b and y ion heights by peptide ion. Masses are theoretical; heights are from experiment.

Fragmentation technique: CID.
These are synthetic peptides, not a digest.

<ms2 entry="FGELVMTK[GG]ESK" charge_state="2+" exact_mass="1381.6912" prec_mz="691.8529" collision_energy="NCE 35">
<mz>205.097 234.145 334.140 363.187 419.210 447.224 468.745 525.287 546.292 575.284 589.808 605.325 618.319 618.800 677.333 706.373 778.380 837.413 936.482 1020.518 1049.566 1149.561 1236.593</mz>
<y>4 5 18 4 7 22 1 2 20 1 6 18 6 2 10 32 5 100 51 8 15 10 6</y>
<annotation>"b2" "y2" "b3" "y3" "y6++" "b4" "y7++" "y8++" "b5" "b9++" "y9++" "y4" "y10++" "b10++" "b6" "y5" "b7" "y6" "y7" "b8" "y8" "b9" "b10"</annotation>
</ms2>

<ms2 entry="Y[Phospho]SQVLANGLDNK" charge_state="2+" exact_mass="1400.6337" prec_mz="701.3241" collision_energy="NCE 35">
<mz>261.156 331.069 376.183 422.730 459.128 472.264 489.267 536.293 546.288 558.196 579.809 660.331 671.280 731.368 742.317 844.452 856.360 913.382 943.521 1026.466 1071.579 1141.493 1158.611 1255.535</mz>
<y>8 15 12 2 30 7 7 3 18 76 4 47 100 20 61 18 5 5 6 6 4 5 5 23</y>
<annotation>"y2" "b2" "y3" "y8++" "b3" "y9++" "y4" "y10++" "y5" "b4" "y11++" "y6" "b5" "y7" "b6" "y8" "b7" "b8" "y9" "b9" "y10" "b10" "y11" "b11"</annotation>
</ms2>

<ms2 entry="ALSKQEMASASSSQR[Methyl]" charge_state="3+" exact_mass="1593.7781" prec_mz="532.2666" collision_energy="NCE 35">
<mz>185.128 189.135 246.132 272.160 289.648 317.193 325.167 329.182 368.683 394.702 400.255 404.225 430.221 469.722 473.737 491.257 509.255 552.771 578.289 596.287 598.272 639.803 649.326 657.357 662.320 703.833 705.836 736.358 762.378 788.397 807.396 859.434 946.466 1017.503</mz>
<y>8 5 2 3 4 14 5 2 17 4 5 42 42 28 39 68 63 57 100 21 2 13 15 7 4 17 19 16 2 10 5 18 6 3</y>
<annotation>"b2" "y1" "y4++" "b3" "y5++" "y2" "y6++" "b6++" "y7++" "b7++" "b4" "y3" "b8++" "y9++" "b9++" "y4" "b10++" "b11++" "y5" "b12++" "y11++" "b13++" "y6" "b6" "y12++" "b14++" "y13++" "y7" "y14++" "b7" "y8" "b8" "b9" "b10"</annotation>
</ms2>

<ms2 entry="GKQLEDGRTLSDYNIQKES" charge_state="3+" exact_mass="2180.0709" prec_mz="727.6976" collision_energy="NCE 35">
<mz>314.182 363.187 427.266 441.222 442.733 491.246 498.735 542.251 549.799 556.309 593.315 598.793 604.330 649.317 650.828 671.336 718.373 755.878 789.381 813.392 845.923 877.913 881.436 884.458 909.953 934.455 974.000 998.485 1038.521 1083.495 1098.590</mz>
<y>8 8 8 4 4 4 8 8 8 12 8 23 23 8 23 54 100 58 15 31 23 19 19 4 54 50 23 50 4 4 8</y>
<annotation>"b3" "y3" "b4" "y7++" "b8++" "y4" "y8++" "y9++" "b10++" "b5" "b11++" "y10++" "y5" "y11++" "b12++" "b6" "y6" "y13++" "b14++" "y14++" "b15++" "y15++" "y7" "b8" "b16++" "y16++" "b17++" "y17++" "b18++" "y9" "b10"</annotation>
</ms2>

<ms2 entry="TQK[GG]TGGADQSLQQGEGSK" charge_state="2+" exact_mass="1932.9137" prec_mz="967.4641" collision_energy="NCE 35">
<mz>291.166 420.209 472.251 477.230 573.299 605.289 630.321 687.342 729.353 733.348 758.379 846.432 852.911 873.406 894.411 916.940 933.464 1001.465 1061.522 1088.497 1176.549 1201.581 1247.586 1304.608 1329.639 1361.629 1457.698 1462.677 1514.719 1643.762 1700.783</mz>
<y>7 2 33 38 8 14 4 2 4 45 30 31 100 49 3 5 40 5 42 7 60 60 18 52 15 82 26 69 6 23 1</y>
<annotation>"y3" "y4" "b3" "y5" "b4" "y6" "b5" "b6" "b13++" "y7" "b7" "y8" "y16++" "b8" "b17++" "y17++" "y9" "b9" "y10" "b10" "y11" "b11" "y12" "y13" "b12" "y14" "b13" "y15" "b14" "b15" "b16"</annotation>
</ms2>

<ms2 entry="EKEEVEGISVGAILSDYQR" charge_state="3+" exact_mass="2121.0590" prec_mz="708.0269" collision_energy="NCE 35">
<mz>258.145 303.178 308.153 372.674 387.187 391.196 401.185 447.738 457.727 466.241 483.256 501.243 511.767 516.230 550.777 561.301 579.288 581.268 604.817 614.806 615.298 661.359 668.300 671.348 689.870 727.891 744.341 754.391 771.406 781.384 801.362 803.925 828.920 868.447 894.468 910.452 914.447 932.968 965.505 974.481 997.015 1001.479 1022.527 1100.547 1157.568 1208.627 1228.606 1341.690</mz>
<y>1 5 2 4 2 3 2 4 3 14 5 13 3 5 3 6 10 46 8 23 31 6 100 60 80 18 6 5 33 55 4 3 11 17 14 16 16 5 15 29 3 4 9 4 3 3 10 4</y>
<annotation>"b2" "y2" "b5++" "b6++" "b3" "y6++" "b7++" "y7++" "b8++" "y3" "y8++" "b9++" "y9++" "b4" "b10++" "y10++" "b11++" "y4" "y11++" "b12++" "b5" "y12++" "y5" "b13++" "y13++" "b14++" "b6" "y14++" "b15++" "y6" "b7" "y15++" "b16++" "y16++" "y7" "b17++" "b8" "y17++" "y8" "b18++" "y18++" "b9" "y9" "b10" "b11" "y11" "b12" "b13"</annotation>
</ms2>

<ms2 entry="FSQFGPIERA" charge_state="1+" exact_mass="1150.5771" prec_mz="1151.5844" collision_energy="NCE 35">
<mz>375.199 510.235 567.256 585.336 642.357 664.309 777.393 789.425 906.436 917.484 1004.516 1062.537</mz>
<y>2 2 4 7 18 2 7 22 4 13 8 100</y>
<annotation>"y3" "b4" "b5" "y5" "y6" "b6" "b7" "y7" "b8" "y8" "y9" "b9"</annotation>
</ms2>

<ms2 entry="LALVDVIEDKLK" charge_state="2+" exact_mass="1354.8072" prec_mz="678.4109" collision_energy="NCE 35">
<mz>260.197 298.213 373.226 388.292 397.281 422.761 480.274 503.319 512.308 529.808 548.816 586.350 605.358 611.376 621.869 632.361 724.460 745.445 844.514 853.503 959.541 968.530 1058.609 1096.625 1171.693 1209.709 1242.730</mz>
<y>4 18 1 14 7 3 8 13 16 20 2 80 1 16 23 27 6 48 39 4 100 10 36 6 13 12 1</y>
<annotation>"y2" "b3" "y6++" "y3" "b4" "y7++" "y8++" "y4" "b5" "y9++" "b10++" "y10++" "b11++" "b6" "y11++" "y5" "b7" "y6" "y7" "b8" "y8" "b9" "y9" "b10" "y10" "b11" "y11"</annotation>
</ms2>

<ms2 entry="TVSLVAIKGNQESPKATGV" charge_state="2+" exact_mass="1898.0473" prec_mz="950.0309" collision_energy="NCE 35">
<mz>288.155 401.239 475.287 500.308 571.345 572.340 608.320 620.848 659.372 664.862 684.429 700.381 712.891 749.915 776.938 788.415 806.457 812.524 849.973 862.981 869.545 891.491 899.507 916.473 983.588 1030.516 1087.538 1111.647 1215.633 1240.690 1327.722 1328.717 1399.754 1424.774 1498.822 1552.869 1611.906 1698.938</mz>
<y>1 4 7 5 10 49 3 2 23 2 11 7 4 7 2 9 7 39 29 19 12 12 7 6 10 11 100 9 63 22 31 41 41 2 10 4 2 2</y>
<annotation>"b3" "b4" "y5" "b5" "b6" "y6" "y12++" "b12++" "y7" "y13++" "b7" "y14++" "b14++" "y15++" "b15++" "y8" "y16++" "b8" "y17++" "b17++" "b9" "b18++" "y18++" "y9" "b10" "y10" "y11" "b11" "y12" "b12" "b13" "y13" "y14" "b14" "y15" "b15" "y16" "y17"</annotation>
</ms2>